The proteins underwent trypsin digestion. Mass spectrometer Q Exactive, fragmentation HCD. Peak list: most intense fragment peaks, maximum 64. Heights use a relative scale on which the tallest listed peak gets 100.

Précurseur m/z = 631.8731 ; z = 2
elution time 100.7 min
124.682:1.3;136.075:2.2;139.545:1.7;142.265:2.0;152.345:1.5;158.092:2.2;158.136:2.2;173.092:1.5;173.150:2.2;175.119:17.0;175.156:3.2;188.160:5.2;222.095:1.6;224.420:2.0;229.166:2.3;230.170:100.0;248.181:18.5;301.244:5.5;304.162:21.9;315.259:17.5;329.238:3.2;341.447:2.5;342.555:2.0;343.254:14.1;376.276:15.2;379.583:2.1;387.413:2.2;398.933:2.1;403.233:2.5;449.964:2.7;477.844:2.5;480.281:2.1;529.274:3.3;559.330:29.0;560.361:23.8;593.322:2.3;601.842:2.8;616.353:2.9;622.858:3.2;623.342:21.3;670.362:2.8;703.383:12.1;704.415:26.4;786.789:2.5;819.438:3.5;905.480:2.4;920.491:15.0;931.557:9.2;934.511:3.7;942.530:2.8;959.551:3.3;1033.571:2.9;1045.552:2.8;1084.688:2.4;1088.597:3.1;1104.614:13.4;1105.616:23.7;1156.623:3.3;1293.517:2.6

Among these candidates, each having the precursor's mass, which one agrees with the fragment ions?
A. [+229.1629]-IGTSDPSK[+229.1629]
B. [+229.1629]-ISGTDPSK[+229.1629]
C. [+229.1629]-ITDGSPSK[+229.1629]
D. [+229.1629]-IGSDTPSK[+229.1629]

C, namely [+229.1629]-ITDGSPSK[+229.1629].

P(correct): 98%
Assigned peaks: {"230.170": "whole tag", "315.259": "a1", "343.254": "b1", "376.276": "y1", "559.330": "b3", "560.361": "y3", "616.353": "b4", "703.383": "b5", "704.415": "y5", "819.438": "y6", "920.491": "y7"}